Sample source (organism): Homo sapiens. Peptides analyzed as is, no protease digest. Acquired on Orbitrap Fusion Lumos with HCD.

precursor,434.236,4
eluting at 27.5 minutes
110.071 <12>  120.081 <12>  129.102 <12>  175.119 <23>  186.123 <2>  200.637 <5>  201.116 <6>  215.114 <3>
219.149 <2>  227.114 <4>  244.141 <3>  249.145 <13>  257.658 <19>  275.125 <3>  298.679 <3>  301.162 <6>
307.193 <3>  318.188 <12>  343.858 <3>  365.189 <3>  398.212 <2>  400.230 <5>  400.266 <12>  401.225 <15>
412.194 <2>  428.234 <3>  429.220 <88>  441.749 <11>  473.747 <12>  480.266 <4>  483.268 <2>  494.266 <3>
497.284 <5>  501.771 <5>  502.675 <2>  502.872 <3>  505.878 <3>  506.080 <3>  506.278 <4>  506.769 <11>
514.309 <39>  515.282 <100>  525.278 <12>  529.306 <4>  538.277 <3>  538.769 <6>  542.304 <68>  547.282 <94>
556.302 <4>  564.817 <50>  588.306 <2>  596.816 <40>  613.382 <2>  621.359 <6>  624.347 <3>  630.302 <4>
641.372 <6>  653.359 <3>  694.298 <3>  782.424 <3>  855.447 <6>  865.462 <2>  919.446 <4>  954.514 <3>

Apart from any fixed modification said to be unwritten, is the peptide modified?
Yes. Modification(s): oxidation on M8.

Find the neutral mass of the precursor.
(m/z − 1.00728) × 4 = 1732.915 Da.

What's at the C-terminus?
R, arginine.

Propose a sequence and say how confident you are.
1. SRGQIVFM[Oxidation]NREPKR (99%)

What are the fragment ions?
175.119 [y1]; 400.266 [y3]; 200.637 [y3++]; 529.306 [y4]; 400.230 [y6++]; 473.747 [y7++]; 547.282 [y8++]; 365.189 [y8+++]; 596.816 [y9++]; 398.212 [y9+++]; 653.359 [y10++]; 244.141 [b2]; 301.162 [b3]; 429.220 [b4]; 215.114 [b4++]; 542.304 [b5]; 641.372 [b6]; 782.424 [y6-NH3]; 441.749 [y7-CH4SO++]; 515.282 [y8-CH4SO++]; 538.277 [y8-H2O++]; 538.769 [y8-NH3++]; 564.817 [y9-CH4SO++]; 588.306 [y9-NH3++]; 621.359 [y10-CH4SO++]; 227.114 [b2-NH3]; 412.194 [b4-NH3]; 525.278 [b5-NH3]; 624.347 [b6-NH3]; 401.225 [a4]; 514.309 [a5]; 120.081 [immonium F]

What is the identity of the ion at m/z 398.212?
The ion observed at m/z 398.212 is y9+++. It represents the last 9 residues (VFMNREPKR), charge 3+.